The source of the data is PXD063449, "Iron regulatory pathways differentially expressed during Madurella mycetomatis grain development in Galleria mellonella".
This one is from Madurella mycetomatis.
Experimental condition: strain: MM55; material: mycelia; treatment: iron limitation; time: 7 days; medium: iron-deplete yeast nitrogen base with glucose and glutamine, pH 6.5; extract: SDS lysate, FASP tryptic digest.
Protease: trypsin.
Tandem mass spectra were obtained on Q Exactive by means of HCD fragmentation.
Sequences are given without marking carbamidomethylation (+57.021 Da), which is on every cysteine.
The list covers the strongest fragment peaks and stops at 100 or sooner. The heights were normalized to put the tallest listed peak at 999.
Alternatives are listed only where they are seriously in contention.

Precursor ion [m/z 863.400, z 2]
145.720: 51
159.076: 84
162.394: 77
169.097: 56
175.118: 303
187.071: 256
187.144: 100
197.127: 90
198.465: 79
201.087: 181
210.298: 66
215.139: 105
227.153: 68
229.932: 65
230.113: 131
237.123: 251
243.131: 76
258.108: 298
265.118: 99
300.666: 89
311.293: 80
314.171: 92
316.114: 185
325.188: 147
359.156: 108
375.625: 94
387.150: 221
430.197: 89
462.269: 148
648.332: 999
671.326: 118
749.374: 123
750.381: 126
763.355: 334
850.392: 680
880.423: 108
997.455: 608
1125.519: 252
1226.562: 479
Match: ADAELTQFSN(+0.98)GETSVR [very strong]
Elemental formula: C71H112N20O30 | Intensity explained: 76% | Cleavages seen: 11 of 15 | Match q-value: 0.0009 | Protein: Ribose-phosphate pyrophosphokinase 1 (MMYC01_203619, A0A175WBD9) | Protein positions: 28-43 | Taxon: Madurella mycetomatis | Measured neutral mass: 1724.785 Da | Order not shown by the fragments: A1-D2, G11-E12, T13-V15
Annotation:
m/z 175.12: y1
m/z 462.27: y4
m/z 648.33: y6
m/z 763.36: y7
m/z 850.39: y8
m/z 997.46: y9
m/z 1125.52: y10
m/z 1226.56: y11
m/z 187.07: b2
m/z 258.11: b3
m/z 387.15: b4
m/z 159.08: a2
m/z 230.11: a3
m/z 359.16: a4
m/z 187.14: internal LT-CO
m/z 197.13: internal LT-H2O
m/z 201.09: internal AE
m/z 215.14: internal LT
m/z 243.13: internal EL
m/z 314.17: internal AEL
m/z 316.11: internal DAE